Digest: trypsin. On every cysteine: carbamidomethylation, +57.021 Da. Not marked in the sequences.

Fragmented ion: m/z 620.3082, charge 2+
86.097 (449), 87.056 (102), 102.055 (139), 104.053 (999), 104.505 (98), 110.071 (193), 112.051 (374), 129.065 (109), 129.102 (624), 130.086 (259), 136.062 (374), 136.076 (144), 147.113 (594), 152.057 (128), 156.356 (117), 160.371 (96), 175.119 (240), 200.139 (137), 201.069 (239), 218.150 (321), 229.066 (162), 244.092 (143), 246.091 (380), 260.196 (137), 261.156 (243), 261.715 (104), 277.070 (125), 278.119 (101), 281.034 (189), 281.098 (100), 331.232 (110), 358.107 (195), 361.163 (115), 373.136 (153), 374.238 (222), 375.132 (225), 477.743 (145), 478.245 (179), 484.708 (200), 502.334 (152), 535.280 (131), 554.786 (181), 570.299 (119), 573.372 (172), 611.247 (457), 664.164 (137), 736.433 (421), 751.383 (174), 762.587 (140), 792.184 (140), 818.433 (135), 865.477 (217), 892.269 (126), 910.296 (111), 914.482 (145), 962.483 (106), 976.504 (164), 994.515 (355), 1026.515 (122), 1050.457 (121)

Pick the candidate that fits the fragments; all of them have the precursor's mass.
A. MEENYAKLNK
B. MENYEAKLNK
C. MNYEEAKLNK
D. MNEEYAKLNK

MNEEYAKLNK (D). In terms of matched b and y ions, the counts are 7 for A, 8 for B, 8 for C and 11 for D.

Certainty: 99%
Annotation:
86.10	imm(L/I)
87.06	imm(N)
102.06	imm(E)
104.05	imm(M)
129.10	y1-H2O
130.09	y1-NH3
136.08	imm(Y)
147.11	y1
200.14	int AK
229.07	b2-NH3
244.09	int NE
246.09	b2
261.16	y2
358.11	b3-NH3
373.14	int NEE
374.24	y3
375.13	b3
502.33	y4
554.79	y9(2+)
573.37	y5
736.43	y6
865.48	y7
976.50	y8-H2O
994.52	y8